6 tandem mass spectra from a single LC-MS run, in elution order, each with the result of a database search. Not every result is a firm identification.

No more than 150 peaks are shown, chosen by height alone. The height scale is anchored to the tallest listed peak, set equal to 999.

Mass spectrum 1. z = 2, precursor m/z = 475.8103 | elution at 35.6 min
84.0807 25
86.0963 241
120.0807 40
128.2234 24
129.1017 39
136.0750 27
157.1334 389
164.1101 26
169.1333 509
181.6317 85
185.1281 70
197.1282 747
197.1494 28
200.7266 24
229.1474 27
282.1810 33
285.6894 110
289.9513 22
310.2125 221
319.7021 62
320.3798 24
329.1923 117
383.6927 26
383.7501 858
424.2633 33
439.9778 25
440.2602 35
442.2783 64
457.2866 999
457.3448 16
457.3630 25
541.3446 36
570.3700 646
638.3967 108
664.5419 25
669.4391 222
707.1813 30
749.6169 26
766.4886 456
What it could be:
  AIPVIPGRK | secure, 98%
PTMs: none; Chemical formula: C44H79N13O10; Error: -1.3 ppm; Share of listed intensity explained: 87%; Neutral mass: 949.606 Da; Order not shown by the fragments: A1-I2, P6-K9
What each peak is:
m/z 84.0807: imm K-NH3
m/z 86.0963: imm L/I
m/z 129.1017: y1-H2O
m/z 157.1334: a2
m/z 169.1333: PV-CO internal
m/z 185.1281: b2
m/z 197.1282: PV internal
m/z 229.1474: y4^2
m/z 282.1810: b3
m/z 285.6894: y5^2
m/z 310.2125: IPV internal
m/z 383.7501: y7^2
m/z 424.2633: IPGR internal
m/z 440.2602: y4-NH3
m/z 457.2866: y4
m/z 570.3700: y5
m/z 669.4391: y6
m/z 766.4886: y7

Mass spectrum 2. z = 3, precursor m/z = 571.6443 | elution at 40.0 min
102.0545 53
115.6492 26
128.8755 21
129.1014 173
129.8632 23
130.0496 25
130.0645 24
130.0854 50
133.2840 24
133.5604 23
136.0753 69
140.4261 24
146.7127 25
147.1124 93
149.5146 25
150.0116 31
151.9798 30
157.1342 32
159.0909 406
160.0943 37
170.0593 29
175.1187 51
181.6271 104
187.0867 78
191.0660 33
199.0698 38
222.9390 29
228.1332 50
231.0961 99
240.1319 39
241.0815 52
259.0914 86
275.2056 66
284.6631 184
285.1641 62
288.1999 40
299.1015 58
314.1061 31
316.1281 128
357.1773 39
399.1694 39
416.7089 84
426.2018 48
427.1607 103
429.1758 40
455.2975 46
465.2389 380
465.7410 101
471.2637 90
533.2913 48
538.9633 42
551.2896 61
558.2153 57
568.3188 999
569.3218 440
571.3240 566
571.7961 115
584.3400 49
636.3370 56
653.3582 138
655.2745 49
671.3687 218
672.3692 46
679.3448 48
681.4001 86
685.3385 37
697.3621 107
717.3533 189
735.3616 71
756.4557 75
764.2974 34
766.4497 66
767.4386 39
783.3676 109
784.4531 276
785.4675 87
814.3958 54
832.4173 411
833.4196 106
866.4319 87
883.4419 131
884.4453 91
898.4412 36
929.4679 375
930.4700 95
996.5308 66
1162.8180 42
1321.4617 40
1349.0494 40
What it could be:
  KVNLESLPPW(+15.99)EEKK | favoured, 75%
Neutral mass: 1711.911 Da
What each peak is:
m/z 102.0545: imm E
m/z 129.1014: y1-H2O
m/z 130.0854: y1-NH3
m/z 147.1124: y1
m/z 159.0909: imm W
m/z 160.0943: imm W+i
m/z 228.1332: NL internal
m/z 231.0961: EE-CO internal
m/z 241.0815: EE-H2O internal
m/z 259.0914: EE internal
m/z 275.2056: y2
m/z 357.1773: NLE internal
m/z 416.7089: y6^2
m/z 429.1758: PW(+15.99)E internal
m/z 455.2975: b4
m/z 465.2389: y7^2
m/z 465.7410: y7^2+i
m/z 533.2913: y4
m/z 558.2153: PW(+15.99)EE internal
m/z 584.3400: b5
m/z 653.3582: b6-H2O
m/z 655.2745: PPW(+15.99)EE internal
m/z 671.3687: b6
m/z 672.3692: b6+i
m/z 717.3533: y5-H2O
m/z 735.3616: y5
m/z 756.4557: a7
m/z 766.4497: b7-H2O
m/z 783.3676: PPW(+15.99)EEK internal
m/z 784.4531: b7
m/z 832.4173: y6
m/z 833.4196: y6+i
m/z 929.4679: y7
m/z 930.4700: y7+i

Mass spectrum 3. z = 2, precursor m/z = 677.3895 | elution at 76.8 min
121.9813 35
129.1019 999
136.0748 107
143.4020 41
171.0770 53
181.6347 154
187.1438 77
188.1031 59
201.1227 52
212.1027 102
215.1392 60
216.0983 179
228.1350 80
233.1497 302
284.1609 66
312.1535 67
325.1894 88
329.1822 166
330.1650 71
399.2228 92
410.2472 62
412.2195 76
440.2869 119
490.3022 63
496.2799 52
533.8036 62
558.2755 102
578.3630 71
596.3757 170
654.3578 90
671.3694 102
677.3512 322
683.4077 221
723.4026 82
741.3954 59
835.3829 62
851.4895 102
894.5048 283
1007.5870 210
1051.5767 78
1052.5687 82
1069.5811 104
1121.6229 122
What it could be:
  GVKPTLSPNLNTL | secure, 99%
PTMs: none; Chemical formula: C60H104N16O19; Error: -1.4 ppm; Share of listed intensity explained: 70%; Neutral mass: 1352.764 Da; Order not shown by the fragments: G1-K3, P4-L6, P8-N9, T12-L13
What each peak is:
m/z 129.1019: a2
m/z 188.1031: NT-CO internal
m/z 201.1227: LS internal
m/z 212.1027: PN internal
m/z 215.1392: y2-H2O
m/z 216.0983: NT internal
m/z 228.1350: NL internal
m/z 233.1497: y2
m/z 325.1894: PNL internal
m/z 329.1822: y3-H2O
m/z 330.1650: y3-NH3
m/z 399.2228: PTLS internal
m/z 412.2195: LSPN internal
m/z 440.2869: KPTL internal
m/z 578.3630: b6-H2O
m/z 596.3757: b6
m/z 671.3694: y6
m/z 683.4077: b7
m/z 894.5048: b9
m/z 1007.5870: b10
m/z 1051.5767: y10-H2O
m/z 1052.5687: y10-NH3
m/z 1069.5811: y10
m/z 1121.6229: b11

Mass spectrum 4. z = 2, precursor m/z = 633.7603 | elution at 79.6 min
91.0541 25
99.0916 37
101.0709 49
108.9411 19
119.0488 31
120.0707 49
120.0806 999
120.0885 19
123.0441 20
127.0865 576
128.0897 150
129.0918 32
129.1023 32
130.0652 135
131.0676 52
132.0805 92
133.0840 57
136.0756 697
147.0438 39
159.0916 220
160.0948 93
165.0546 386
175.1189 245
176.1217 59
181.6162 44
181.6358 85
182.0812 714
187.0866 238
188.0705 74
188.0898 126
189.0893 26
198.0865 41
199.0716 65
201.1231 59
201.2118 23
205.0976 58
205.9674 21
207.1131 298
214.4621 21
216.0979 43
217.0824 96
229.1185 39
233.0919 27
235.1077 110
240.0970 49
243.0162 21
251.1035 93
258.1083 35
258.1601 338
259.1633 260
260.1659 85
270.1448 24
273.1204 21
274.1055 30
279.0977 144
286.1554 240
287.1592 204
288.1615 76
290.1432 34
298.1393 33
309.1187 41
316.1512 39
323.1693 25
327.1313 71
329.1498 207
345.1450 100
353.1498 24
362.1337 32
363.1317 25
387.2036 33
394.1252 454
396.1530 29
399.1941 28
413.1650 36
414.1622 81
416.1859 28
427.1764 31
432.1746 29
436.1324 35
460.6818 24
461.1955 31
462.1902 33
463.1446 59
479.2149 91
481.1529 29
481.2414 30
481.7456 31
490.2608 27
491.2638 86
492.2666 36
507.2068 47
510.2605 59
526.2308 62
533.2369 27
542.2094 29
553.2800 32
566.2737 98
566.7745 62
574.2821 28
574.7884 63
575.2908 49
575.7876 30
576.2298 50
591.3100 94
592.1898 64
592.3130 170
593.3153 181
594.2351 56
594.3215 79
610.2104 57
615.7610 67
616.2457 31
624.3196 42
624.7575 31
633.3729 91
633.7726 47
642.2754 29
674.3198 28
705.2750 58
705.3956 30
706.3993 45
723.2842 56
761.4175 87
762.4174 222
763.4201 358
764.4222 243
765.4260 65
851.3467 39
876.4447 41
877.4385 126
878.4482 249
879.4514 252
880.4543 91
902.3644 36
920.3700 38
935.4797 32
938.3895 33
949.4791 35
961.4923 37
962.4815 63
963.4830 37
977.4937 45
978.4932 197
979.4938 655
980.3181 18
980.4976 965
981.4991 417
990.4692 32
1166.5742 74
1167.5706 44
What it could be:
  YDDLSEQSFY | secure, 99%
PTMs: none; Chemical formula: C57H75N11O22; Error: -2.2 ppm; Share of listed intensity explained: 25%; Neutral mass: 1265.506 Da; Order not shown by the fragments: Y1-D2
What each peak is:
m/z 101.0709: imm Q
m/z 120.0806: imm F
m/z 136.0756: imm Y
m/z 182.0812: y1
m/z 251.1035: a2
m/z 279.0977: b2
m/z 298.1393: DLS-H2O internal
m/z 316.1512: DLS internal
m/z 329.1498: y2
m/z 394.1252: b3
m/z 416.1859: y3
m/z 432.1746: SEQS internal
m/z 479.2149: a4
m/z 507.2068: b4
m/z 526.2308: y4-H2O
m/z 576.2298: b5-H2O
m/z 594.2351: b5
m/z 624.7575: precursor-H2O^2
m/z 705.2750: b6-H2O
m/z 723.2842: b6
m/z 851.3467: b7
m/z 920.3700: b8-H2O

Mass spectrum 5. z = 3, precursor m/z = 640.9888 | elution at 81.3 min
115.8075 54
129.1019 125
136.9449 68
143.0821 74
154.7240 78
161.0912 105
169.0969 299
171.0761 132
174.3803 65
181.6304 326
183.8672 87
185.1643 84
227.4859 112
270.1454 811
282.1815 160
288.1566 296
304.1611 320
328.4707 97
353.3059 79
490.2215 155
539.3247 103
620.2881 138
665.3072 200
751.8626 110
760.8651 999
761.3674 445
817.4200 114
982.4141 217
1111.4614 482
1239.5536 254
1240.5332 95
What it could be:
  STVIPAIKETFEDADER | probable, 90%
PTMs: none; Chemical formula: C83H133N21O31; Error: -1.6 ppm; Share of listed intensity explained: 77%; Neutral mass: 1919.945 Da; Order not shown by the fragments: S1-V3, P5-I7, T10-D13, A14-D15, E16-R17
What each peak is:
m/z 161.0912: a2
m/z 169.0969: PA internal
m/z 171.0761: b2-H2O
m/z 270.1454: b3-H2O
m/z 282.1815: IPA internal
m/z 288.1566: b3
m/z 304.1611: y2
m/z 490.2215: y4
m/z 539.3247: PAIKE internal
m/z 620.2881: y10^2
m/z 751.8626: y13-H2O^2
m/z 760.8651: y13^2
m/z 761.3674: y13^2+i
m/z 817.4200: y14^2
m/z 982.4141: y8
m/z 1111.4614: y9
m/z 1239.5536: y10

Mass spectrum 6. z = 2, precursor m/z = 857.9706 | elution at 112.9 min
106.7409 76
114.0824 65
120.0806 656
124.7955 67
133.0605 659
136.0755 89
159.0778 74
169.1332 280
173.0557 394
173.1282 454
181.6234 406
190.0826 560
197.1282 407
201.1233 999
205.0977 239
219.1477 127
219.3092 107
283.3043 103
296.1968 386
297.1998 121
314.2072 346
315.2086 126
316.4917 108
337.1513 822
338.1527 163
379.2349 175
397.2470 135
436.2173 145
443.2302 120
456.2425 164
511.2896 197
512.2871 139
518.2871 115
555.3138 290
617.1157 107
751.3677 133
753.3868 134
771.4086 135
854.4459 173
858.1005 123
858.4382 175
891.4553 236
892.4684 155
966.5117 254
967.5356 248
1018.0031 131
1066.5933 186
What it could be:
  SLIPVVTNPSTGLVFGN | probable, 90%
PTMs: none; Chemical formula: C78H127N19O24; Error: -2.0 ppm; Share of listed intensity explained: 68%; Neutral mass: 1713.927 Da; Order not shown by the fragments: S1-L2, P4-N8, P9-L13
What each peak is:
m/z 120.0806: imm F
m/z 133.0605: y1
m/z 159.0778: TG internal
m/z 169.1332: PV-CO internal
m/z 173.0557: y2-NH3
m/z 173.1282: a2
m/z 190.0826: y2
m/z 197.1282: PV internal
m/z 201.1233: b2
m/z 205.0977: FG internal
m/z 296.1968: b3-H2O
m/z 297.1998: b3-H2O+i
m/z 314.2072: b3
m/z 315.2086: b3+i
m/z 337.1513: y3
m/z 338.1527: y3+i
m/z 397.2470: PVVT internal
m/z 436.2173: y4
m/z 456.2425: PSTGL internal
m/z 511.2896: PVVTN internal
m/z 555.3138: PSTGLV internal
m/z 891.4553: y9

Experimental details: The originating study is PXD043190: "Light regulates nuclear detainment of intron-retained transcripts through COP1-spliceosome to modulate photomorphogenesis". Organism(s): Arabidopsis thaliana. Sample conditions: genotype: DCS1 overexpression (YFP tag); treatment: immunoprecipitation bait DCS1 (YFP tag). Digestion protease: trypsin. Fragmentation was carried out by HCD, with Orbitrap Fusion as the instrument.